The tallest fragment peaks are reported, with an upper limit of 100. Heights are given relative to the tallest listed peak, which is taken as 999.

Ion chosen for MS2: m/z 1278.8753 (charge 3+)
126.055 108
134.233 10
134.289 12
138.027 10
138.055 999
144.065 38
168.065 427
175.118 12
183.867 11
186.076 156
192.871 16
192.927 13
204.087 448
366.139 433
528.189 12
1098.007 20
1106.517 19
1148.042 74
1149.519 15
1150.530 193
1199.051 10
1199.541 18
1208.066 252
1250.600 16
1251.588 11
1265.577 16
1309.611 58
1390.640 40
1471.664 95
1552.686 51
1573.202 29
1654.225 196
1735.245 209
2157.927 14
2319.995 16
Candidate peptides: unassigned
Measured neutral mass: 3833.604 Da

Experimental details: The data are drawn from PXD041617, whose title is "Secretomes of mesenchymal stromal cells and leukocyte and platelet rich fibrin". Sample from Homo sapiens. Conditions of this sample: material: L-PRF conditioned medium; extract: conditioned medium, 3 kDa ultrafiltration. The digesting enzyme was trypsin. Fragment spectra were generated by HCD and measured on LTQ Orbitrap Elite.